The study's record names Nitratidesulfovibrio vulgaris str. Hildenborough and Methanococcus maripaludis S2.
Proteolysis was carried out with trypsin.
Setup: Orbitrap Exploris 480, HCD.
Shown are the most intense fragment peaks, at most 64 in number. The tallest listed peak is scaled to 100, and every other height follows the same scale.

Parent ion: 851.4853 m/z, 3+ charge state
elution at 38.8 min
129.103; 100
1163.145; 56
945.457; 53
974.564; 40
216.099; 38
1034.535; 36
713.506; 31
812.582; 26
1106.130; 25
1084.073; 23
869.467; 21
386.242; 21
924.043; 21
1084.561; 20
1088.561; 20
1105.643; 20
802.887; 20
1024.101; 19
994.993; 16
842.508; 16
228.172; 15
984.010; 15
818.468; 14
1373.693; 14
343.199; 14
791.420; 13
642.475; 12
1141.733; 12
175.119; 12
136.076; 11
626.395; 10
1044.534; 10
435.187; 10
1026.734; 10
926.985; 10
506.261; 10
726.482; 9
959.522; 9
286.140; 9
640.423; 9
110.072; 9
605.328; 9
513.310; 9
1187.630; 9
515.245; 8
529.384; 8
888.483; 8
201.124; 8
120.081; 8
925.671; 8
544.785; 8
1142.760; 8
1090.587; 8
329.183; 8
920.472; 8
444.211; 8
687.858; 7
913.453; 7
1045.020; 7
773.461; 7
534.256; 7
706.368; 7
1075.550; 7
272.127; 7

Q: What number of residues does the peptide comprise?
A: The peptide is 22 residues long.

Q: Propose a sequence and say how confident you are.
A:
1) VKDYVTYGEIDKDTLVALILKR 0.99

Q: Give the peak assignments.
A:
* 136.076 = Y immonium
* 175.119 = y1
* 228.172 = b2
* 343.199 = b3
* 506.261 = b4
* 529.384 = y4
* 605.328 = b5
* 642.475 = y5
* 706.368 = b6
* 713.506 = y6
* 812.582 = y7
* 818.468 = y21+++
* 842.508 = y15++
* 920.472 = b16++
* 924.043 = y16++
* 925.671 = y8
* 974.564 = y17++
* 1024.101 = y18++
* 1105.643 = y19++
* 1141.733 = y10
* 1163.145 = y20++